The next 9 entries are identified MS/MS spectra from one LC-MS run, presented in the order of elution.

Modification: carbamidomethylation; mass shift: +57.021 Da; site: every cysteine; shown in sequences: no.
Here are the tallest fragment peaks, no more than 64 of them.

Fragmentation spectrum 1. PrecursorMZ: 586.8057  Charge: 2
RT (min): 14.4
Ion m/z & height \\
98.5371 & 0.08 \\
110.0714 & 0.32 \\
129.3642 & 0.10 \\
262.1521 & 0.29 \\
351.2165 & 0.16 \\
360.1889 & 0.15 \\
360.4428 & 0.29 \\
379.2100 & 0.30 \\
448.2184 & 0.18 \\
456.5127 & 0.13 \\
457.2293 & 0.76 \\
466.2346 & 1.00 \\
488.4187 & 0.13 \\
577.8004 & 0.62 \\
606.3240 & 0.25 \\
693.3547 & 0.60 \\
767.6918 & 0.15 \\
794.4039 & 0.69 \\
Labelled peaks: 466.2346 = y_9(2+) | 457.2293 = y_9-H2O(2+) | 794.4039 = y_8 | 577.8004 = parent-H2O(2+) | 693.3547 = y_7 | 110.0714 = H immonium | 379.2100 = b_4 | 262.1521 = y_2 | 606.3240 = y_6 | 351.2165 = a_4
Ranked matches:
1) AGIHTSGSLSSR - 90%

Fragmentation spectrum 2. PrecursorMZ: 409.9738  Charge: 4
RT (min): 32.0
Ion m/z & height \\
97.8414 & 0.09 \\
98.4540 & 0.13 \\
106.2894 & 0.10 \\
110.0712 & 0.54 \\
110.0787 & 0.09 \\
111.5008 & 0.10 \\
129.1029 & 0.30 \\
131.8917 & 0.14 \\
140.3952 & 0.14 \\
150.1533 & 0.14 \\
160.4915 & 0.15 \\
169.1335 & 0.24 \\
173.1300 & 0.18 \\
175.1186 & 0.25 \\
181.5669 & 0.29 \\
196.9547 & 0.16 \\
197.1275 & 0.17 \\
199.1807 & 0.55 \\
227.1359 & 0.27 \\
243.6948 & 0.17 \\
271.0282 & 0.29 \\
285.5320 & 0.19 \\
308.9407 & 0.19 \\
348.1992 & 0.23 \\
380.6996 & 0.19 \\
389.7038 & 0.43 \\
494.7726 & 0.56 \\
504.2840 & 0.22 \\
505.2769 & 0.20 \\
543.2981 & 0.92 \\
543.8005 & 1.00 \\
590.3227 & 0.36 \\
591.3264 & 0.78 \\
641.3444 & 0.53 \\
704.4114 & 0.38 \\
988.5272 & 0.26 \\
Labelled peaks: 543.8005 = y_9(2+) M+1 | 543.2981 = y_9(2+) | 494.7726 = y_8(2+) | 110.0712 = H immonium | 641.3444 = y_5 | 389.7038 = y_6(2+) | 988.5272 = y_8 | 175.1186 = y_1 | 504.2840 = y_4 | 380.6996 = y_6-H2O(2+)
Ranked matches:
1) APVFHPPIHHSLER - 90%

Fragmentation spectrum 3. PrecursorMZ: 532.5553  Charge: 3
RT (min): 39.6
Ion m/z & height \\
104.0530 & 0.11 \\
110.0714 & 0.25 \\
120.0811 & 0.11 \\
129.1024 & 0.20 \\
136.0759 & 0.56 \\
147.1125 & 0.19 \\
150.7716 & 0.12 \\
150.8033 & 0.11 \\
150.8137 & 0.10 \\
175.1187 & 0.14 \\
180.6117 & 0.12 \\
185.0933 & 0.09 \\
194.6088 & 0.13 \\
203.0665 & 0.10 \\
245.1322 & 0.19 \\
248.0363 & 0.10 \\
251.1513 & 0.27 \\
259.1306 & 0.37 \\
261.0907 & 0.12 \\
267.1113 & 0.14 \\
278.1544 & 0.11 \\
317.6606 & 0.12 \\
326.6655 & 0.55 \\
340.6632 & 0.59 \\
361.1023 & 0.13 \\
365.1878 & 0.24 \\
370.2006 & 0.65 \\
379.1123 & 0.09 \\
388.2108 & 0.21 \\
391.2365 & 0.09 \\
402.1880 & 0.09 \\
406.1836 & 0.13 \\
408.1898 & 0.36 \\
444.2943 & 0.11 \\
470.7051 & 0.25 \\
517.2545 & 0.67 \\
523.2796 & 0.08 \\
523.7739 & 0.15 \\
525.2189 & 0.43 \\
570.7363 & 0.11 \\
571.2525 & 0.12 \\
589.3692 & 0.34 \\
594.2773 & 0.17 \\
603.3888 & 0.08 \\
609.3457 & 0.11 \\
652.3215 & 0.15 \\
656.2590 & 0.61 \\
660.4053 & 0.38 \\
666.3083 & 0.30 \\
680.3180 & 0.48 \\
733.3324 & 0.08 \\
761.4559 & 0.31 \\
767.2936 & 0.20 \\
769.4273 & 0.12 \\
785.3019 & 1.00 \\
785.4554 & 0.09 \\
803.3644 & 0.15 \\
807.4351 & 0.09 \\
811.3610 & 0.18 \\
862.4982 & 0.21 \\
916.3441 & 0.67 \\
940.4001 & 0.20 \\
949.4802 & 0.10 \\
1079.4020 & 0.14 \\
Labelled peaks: 785.3019 = y_6 | 916.3441 = y_7 | 517.2545 = b_4 | 370.2006 = b_3-H2O | 656.2590 = y_5 | 340.6632 = b_5(2+) | 136.0759 = Y immonium | 680.3180 = b_5 | 525.2189 = y_4 | 259.1306 = b_4(2+) | 251.1513 = b_2 | 110.0714 = H immonium | 470.7051 = b_7(2+) | 365.1878 = y_3 | 388.2108 = b_3 | 767.2936 = y_6-H2O | 129.1024 = y_1-H2O | 940.4001 = b_7 | 147.1125 = y_1 | 811.3610 = b_6 | 652.3215 = a_5 | 267.1113 = internal HE | 1079.4020 = y_8 | 194.6088 = b_3(2+) | 406.1836 = b_6(2+) | 361.1023 = internal MCS-H2O | 261.0907 = internal ME | 278.1544 = y_2 | 104.0530 = M immonium | 379.1123 = internal MCS
Ranked matches:
1) HLHEYMEMCSMK - 99%

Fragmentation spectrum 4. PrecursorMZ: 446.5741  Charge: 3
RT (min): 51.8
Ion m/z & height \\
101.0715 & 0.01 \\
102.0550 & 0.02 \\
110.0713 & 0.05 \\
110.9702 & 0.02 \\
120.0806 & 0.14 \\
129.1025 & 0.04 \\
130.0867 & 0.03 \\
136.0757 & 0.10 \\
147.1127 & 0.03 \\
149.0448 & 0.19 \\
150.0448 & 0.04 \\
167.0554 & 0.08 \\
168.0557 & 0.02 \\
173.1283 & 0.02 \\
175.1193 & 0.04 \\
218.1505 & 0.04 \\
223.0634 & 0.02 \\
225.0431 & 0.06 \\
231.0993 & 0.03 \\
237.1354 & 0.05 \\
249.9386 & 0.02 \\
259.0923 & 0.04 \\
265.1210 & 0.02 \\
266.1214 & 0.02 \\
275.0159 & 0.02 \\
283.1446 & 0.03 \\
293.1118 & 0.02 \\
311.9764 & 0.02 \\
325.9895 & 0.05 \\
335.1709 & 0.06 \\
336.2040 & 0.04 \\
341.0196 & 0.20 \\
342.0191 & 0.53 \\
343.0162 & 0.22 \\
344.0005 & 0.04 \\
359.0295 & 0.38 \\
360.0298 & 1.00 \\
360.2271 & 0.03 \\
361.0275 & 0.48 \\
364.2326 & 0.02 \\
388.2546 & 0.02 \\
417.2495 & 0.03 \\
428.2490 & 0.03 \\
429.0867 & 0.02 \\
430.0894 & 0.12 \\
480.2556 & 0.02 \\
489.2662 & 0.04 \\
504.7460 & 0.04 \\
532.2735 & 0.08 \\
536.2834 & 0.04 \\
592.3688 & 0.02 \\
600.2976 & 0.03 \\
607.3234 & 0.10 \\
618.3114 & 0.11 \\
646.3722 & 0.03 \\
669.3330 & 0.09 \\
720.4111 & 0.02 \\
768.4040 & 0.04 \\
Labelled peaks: 618.3114 = y_6 | 607.3234 = b_6 | 237.1354 = b_2 | 110.0713 = H immonium | 536.2834 = b_5 | 218.1505 = y_2 | 129.1025 = y_1-H2O | 336.2040 = b_3 | 489.2662 = y_5 | 147.1127 = y_1 | 360.2271 = y_4 | 130.0867 = y_1-NH3 | 600.2976 = y_6-H2O | 102.0550 = E immonium | 720.4111 = b_7
Ranked matches:
1) VHVAEALEEAAAK - 90%

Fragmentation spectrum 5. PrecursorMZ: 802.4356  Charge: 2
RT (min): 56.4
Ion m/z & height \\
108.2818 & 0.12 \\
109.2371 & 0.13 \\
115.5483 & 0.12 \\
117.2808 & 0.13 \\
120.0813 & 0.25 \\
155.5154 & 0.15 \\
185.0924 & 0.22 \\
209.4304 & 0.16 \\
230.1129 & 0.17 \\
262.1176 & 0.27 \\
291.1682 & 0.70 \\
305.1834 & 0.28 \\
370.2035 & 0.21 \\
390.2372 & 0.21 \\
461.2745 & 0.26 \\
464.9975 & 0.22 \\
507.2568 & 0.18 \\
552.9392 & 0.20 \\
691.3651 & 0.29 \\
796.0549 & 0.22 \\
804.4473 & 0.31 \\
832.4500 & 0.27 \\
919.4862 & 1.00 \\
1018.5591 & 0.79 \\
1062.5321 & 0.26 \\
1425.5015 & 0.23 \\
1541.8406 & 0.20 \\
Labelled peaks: 919.4862 = y_10 | 1018.5591 = y_11 | 291.1682 = y_3 | 832.4500 = y_9 | 461.2745 = y_5 | 390.2372 = y_4 | 230.1129 = internal TQ
Ranked matches:
1) AATTQLVSNSGLAVSGK - 90%

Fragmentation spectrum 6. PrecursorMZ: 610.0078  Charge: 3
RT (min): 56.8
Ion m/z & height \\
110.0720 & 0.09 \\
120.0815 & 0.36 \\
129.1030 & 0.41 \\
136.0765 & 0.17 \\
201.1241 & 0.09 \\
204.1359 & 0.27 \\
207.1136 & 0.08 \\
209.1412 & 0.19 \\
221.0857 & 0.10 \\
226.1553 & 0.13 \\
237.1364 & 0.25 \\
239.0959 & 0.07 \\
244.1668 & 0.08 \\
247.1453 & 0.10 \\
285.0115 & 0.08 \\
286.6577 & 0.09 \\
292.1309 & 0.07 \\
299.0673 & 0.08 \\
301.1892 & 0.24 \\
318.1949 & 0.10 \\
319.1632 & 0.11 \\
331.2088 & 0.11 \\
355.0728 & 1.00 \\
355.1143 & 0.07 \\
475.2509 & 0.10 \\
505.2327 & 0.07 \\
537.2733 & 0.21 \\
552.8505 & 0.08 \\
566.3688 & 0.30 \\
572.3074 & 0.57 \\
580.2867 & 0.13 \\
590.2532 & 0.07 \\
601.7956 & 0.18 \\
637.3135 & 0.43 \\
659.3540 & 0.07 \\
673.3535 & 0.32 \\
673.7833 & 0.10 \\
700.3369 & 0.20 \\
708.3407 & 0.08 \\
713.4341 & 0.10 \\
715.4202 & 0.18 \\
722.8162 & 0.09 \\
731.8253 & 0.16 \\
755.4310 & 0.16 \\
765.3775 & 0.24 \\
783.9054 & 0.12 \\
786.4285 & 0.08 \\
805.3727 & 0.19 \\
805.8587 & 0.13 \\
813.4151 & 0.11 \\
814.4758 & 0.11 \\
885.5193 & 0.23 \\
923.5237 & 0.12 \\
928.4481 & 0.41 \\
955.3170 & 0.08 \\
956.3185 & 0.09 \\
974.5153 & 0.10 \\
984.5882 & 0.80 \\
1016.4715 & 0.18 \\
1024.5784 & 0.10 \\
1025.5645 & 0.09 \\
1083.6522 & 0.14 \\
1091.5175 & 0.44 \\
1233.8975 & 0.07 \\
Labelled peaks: 572.3074 = y_6 | 129.1030 = y_1-H2O | 673.3535 = y_7 | 204.1359 = y_2 | 301.1892 = y_3 | 755.4310 = b_7 | 923.5237 = b_9-H2O | 1024.5784 = b_10-H2O | 974.5153 = y_10 | 475.2509 = y_5 | 286.6577 = y_6(2+) | 1025.5645 = b_10-NH3 | 786.4285 = y_8
Ranked matches:
1) VKLESPTVSTLTPSSPGK - 90%
Another precursor seems to contribute: HVVAVVLGDVGR (2+, m/z 610.86): 237.1364 = b_2 | 331.2088 = y_3 | 814.4758 = y_8 | 885.5193 = y_9 | 984.5882 = y_10 | 1083.6522 = y_11

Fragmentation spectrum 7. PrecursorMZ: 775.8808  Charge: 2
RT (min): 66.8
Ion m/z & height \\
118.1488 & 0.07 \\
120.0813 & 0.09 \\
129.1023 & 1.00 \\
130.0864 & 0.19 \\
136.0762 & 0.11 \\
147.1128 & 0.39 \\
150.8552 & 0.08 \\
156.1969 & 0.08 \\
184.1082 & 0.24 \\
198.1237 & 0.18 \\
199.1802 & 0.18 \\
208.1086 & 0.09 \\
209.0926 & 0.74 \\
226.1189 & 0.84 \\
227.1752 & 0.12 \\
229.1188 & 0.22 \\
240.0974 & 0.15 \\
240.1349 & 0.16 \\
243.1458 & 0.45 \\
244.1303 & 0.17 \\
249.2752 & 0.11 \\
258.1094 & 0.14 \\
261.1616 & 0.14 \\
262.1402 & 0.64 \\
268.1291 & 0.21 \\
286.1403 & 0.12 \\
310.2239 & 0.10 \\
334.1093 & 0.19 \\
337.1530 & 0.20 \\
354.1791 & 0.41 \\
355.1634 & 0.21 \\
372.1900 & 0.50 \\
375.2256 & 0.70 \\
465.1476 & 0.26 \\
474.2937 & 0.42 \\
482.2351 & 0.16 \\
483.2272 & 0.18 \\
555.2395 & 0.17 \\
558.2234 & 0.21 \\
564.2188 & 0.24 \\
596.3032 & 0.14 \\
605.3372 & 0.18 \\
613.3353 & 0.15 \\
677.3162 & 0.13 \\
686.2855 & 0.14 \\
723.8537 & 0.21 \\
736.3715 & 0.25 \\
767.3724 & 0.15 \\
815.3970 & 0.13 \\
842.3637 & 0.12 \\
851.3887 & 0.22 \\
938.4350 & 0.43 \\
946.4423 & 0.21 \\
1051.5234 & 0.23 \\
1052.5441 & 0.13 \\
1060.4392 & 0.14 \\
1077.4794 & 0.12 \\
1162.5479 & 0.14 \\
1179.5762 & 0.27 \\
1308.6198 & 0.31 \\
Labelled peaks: 129.1023 = y_1-H2O | 226.1189 = b_2-NH3 | 375.2256 = y_3 | 262.1402 = y_2 | 372.1900 = b_3 | 243.1458 = b_2 | 938.4350 = y_8 | 474.2937 = y_4 | 354.1791 = b_3-H2O | 147.1128 = y_1 | 1308.6198 = y_11 | 1179.5762 = y_10 | 465.1476 = internal SDMM | 736.3715 = y_6 | 1051.5234 = y_9 | 229.1188 = internal LD | 851.3887 = y_7 | 946.4423 = b_8 | 355.1634 = b_3-NH3 | 130.0864 = y_1-NH3 | 334.1093 = internal SDM | 483.2272 = b_4-NH3 | 605.3372 = y_5 | 244.1303 = y_2-H2O | 482.2351 = b_4-H2O | 240.0974 = internal EQ-H2O | 613.3353 = b_5 | 767.3724 = parent-NH3(2+) | 596.3032 = b_5-NH3 | 1060.4392 = b_9-NH3 | 1162.5479 = y_10-NH3 | 258.1094 = internal EQ | 815.3970 = b_7 | 1077.4794 = b_9
Ranked matches:
1) NKEQLSDMMVLDK - 99%

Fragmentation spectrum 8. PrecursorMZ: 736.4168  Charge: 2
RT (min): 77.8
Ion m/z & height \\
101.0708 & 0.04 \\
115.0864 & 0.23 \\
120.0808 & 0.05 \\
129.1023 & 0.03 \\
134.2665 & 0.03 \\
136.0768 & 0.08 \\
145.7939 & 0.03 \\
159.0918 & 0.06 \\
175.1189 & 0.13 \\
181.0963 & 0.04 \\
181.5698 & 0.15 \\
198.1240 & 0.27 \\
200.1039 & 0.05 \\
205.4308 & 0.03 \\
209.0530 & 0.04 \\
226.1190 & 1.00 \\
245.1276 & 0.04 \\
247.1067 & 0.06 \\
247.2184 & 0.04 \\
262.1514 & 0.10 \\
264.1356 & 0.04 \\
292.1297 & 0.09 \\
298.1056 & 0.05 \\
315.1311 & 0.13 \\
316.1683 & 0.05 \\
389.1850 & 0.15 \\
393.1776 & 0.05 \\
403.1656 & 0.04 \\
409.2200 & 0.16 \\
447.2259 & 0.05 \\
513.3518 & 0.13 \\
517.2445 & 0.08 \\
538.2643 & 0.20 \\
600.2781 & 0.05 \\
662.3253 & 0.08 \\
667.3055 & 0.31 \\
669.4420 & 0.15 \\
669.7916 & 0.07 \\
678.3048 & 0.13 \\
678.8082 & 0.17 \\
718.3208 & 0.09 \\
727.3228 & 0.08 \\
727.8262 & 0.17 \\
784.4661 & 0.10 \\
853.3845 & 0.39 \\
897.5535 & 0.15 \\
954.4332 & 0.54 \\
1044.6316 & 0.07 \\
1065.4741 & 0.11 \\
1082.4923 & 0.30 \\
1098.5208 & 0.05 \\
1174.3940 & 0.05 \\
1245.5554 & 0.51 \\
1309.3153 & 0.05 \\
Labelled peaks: 669.4420 = y_6 | 897.5535 = y_8 | 513.3518 = y_4 | 315.1311 = b_3 | 784.4661 = y_7 | 1044.6316 = y_9 | 200.1039 = b_2 | 298.1056 = b_3-NH3 | 120.0808 = F immonium | 101.0708 = Q immonium | 129.1023 = y_1-H2O
Ranked matches:
1) AQDLFLDGVPLRK - 90%
Another precursor seems to contribute: PQYQTWEEFSR (2+, m/z 735.83): 175.1189 = y_1 | 226.1190 = b_2 | 262.1514 = y_2 | 389.1850 = b_3 | 409.2200 = y_3 | 517.2445 = b_4 | 538.2643 = y_4 | 667.3055 = y_5 | 853.3845 = y_6 | 954.4332 = y_7 | 1082.4923 = y_8 | 1245.5554 = y_9

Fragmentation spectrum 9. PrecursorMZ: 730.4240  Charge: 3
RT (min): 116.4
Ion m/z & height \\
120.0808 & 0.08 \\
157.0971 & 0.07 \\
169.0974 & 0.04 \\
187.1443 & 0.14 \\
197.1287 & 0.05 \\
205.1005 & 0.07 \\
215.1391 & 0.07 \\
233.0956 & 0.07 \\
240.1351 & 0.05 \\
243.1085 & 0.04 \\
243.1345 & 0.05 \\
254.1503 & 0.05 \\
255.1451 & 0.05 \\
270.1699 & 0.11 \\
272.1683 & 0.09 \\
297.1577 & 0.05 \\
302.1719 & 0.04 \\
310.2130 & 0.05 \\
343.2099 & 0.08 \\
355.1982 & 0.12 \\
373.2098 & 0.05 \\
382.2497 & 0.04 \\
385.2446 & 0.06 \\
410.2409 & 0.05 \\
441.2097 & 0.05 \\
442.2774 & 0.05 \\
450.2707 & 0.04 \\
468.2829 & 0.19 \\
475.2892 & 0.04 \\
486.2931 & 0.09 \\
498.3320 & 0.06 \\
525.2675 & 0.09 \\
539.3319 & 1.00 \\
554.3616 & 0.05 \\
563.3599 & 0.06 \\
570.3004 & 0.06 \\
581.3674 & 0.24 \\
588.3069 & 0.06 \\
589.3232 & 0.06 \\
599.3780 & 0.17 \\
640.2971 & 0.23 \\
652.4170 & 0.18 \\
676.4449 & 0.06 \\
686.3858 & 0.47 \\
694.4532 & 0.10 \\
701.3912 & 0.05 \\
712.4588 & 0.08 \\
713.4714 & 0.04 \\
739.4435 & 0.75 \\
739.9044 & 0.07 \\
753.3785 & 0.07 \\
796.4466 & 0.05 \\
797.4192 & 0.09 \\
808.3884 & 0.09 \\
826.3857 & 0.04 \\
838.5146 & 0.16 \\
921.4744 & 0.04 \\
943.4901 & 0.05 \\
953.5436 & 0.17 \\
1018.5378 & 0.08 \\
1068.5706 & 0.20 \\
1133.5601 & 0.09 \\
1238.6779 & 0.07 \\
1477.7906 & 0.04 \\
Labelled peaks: 539.3319 = y_5 | 739.4435 = y_7 | 581.3674 = b_6-H2O | 1068.5706 = y_10 | 468.2829 = b_5-H2O | 652.4170 = y_6 | 599.3780 = b_6 | 953.5436 = y_9 | 838.5146 = y_8 | 187.1443 = a_2 | 355.1982 = b_4-H2O | 270.1699 = y_5(2+) | 694.4532 = b_7-H2O | 486.2931 = b_5 | 525.2675 = internal PAAGLD | 272.1683 = y_2 | 343.2099 = y_3 | 712.4588 = b_7 | 1238.6779 = y_12 | 215.1391 = b_2 | 385.2446 = internal LSAL | 442.2774 = y_4 | 255.1451 = y_2-NH3 | 297.1577 = internal PAAG | 410.2409 = internal PAAGL | 373.2098 = b_4 | 197.1287 = b_2-H2O | 310.2130 = internal LPV | 240.1351 = internal PAA | 1477.7906 = y_15 | 302.1719 = b_3 | 169.0974 = internal PA
Ranked matches:
1) TLSALLLPAAGLDDVSLPVAPR - 99%

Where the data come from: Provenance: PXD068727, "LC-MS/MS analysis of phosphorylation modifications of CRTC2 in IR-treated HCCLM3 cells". The material is from Homo sapiens. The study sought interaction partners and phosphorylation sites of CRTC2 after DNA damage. CRTC2 pull-down with Dynabeads from irradiated cells; reduction, alkylation, overnight trypsin digestion; EASY-nLC 1200 C18 nano-LC, 130 min gradient; Orbitrap Eclipse, data-dependent acquisition, MS1 60,000 and MS2 15,000 resolution. Sample details: strain: HCCLM3; material: cells; treatment: ionizing irradiation; extract: CRTC2 pull-down, tryptic digest. Protease: trypsin. Fragmentation by HCD; spectra measured on Orbitrap Eclipse.